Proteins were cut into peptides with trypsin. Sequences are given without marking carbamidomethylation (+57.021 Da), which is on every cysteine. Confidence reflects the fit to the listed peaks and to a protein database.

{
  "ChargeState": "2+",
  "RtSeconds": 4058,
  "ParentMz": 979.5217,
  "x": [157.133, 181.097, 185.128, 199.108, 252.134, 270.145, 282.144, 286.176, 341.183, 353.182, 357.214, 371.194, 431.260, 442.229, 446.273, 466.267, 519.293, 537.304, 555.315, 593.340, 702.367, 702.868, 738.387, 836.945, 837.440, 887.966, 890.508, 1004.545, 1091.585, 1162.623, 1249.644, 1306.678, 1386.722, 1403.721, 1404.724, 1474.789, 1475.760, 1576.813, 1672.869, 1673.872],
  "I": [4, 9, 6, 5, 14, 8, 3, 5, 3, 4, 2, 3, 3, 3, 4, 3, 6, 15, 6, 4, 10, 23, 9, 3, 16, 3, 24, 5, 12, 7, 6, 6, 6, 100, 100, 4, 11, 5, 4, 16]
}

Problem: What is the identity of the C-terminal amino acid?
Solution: R, that is, arginine.

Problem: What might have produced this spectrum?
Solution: ALTPTAPGSASNPSLFSLAR - 99%

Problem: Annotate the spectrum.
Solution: 157.133 (a2+), 181.097 (TP-H2O internal), 185.128 (b2+), 199.108 (TP internal), 252.134 (PTA-H2O internal), 270.145 (PTA internal), 286.176 (b3+), 371.194 (TPTA internal), 446.273 (y4+), 466.267 (b5-H2O+), 537.304 (b6-H2O+), 555.315 (b6+), 593.340 (y5+), 702.367 (y14++), 836.945 (y17++), 890.508 (y8+), 1004.545 (y9+), 1091.585 (y10+), 1162.623 (y11+), 1249.644 (y12+), 1306.678 (y13+), 1403.721 (y14+), 1404.724 (y14+ isotope), 1672.869 (y17+)

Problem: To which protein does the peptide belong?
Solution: CSN8/PSMD8/EIF3K domain-containing protein (SMACR_03534, A0A8S9A2V4), residues 41 to 60.

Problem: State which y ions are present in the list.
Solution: y4, y5, y8, y9, y10, y11, y12, y13, y14 and y17.

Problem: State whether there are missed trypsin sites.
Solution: Zero missed sites.